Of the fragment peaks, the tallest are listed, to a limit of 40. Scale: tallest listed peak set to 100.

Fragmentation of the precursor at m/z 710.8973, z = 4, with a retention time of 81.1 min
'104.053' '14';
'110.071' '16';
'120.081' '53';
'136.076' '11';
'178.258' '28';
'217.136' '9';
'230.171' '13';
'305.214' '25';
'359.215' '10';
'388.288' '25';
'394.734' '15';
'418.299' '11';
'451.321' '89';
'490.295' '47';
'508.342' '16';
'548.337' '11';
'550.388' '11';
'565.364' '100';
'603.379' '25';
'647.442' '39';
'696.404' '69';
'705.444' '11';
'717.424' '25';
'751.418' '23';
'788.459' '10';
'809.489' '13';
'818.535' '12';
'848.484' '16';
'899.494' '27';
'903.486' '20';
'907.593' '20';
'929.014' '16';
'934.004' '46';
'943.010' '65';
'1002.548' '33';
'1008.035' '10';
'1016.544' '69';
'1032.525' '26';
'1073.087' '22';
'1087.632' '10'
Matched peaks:
ion	m/z
y1 +K(tmtpro)	451.321
y2 +N	565.364
y3 +M	696.404
y4 +L	809.489
y12^2	848.484
b2 +(tmtpro)-GQ	490.295
b3 +L	603.379
b4 +N	717.424
b5 +A	788.459
b6 +D	903.486
b7 +E	1032.525
b11^2	751.418
b14^2 +PAQ	899.494
b15^2 +S	943.010
b16^2 +F	1016.544
b17^2 +L	1073.087
y2-17	548.337
b15-18^2	934.004
b16-17^2	1008.035
imm(M)	104.053
imm(F)	120.081
intact tag	305.214
Best candidate: (tmtpro)-GQLNADEISLRPAQSFLMNK(tmtpro)
How sure: almost certain, 99%
PTMs: a TMTpro tag on the N-terminus and a TMTpro tag on K20
Explained intensity: 72%
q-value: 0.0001
Source protein: Eukaryotic translation initiation factor 4 gamma 2 (Eif4g2, Q62448)
Position in protein: 464-483
Organism: Mus musculus
Measured neutral mass: 2839.560 Da
Residues whose order the peaks leave open: G1-Q2, S9-R11, P12-Q14

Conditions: Biological source: Mus musculus. Experimental condition: material: heart. Enzymatic digestion was performed using trypsin. The instrument was Orbitrap Fusion Lumos, and the fragmentation method was HCD.